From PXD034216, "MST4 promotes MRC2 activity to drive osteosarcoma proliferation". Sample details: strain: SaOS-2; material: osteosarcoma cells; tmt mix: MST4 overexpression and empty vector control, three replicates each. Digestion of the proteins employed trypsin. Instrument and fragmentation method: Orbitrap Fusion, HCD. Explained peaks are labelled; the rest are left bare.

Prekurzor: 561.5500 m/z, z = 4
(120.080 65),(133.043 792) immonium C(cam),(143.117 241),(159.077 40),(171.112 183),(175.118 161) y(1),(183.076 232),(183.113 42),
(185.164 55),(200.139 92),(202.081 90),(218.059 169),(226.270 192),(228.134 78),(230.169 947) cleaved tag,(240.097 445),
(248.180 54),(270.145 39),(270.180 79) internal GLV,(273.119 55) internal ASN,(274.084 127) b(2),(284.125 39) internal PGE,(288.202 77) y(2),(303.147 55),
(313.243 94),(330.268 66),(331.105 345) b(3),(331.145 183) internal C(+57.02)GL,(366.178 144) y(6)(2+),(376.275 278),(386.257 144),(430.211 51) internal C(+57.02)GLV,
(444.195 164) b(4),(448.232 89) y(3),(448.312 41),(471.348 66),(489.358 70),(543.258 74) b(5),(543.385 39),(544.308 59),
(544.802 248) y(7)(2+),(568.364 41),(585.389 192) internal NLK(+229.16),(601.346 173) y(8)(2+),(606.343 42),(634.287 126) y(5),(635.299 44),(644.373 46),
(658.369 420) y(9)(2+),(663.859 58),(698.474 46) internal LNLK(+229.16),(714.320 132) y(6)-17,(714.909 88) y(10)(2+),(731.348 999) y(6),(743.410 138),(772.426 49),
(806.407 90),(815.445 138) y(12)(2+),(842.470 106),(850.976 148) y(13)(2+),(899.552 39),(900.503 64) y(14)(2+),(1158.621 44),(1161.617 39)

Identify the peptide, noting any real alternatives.
(+42.01)-AC(+57.02)GLVASNLNLK(+229.16)PGEC(+57.02)LR, probability 0.99

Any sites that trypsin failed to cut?
No site was missed.

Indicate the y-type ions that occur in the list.
y1, y2, y3, y5, y6, y7, y8, y9, y10, y12, y13 and y14.

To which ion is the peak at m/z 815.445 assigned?
m/z 815.445: y(12)(2+), the last 12 residues (SNLNLKPGECLR), charge 2+.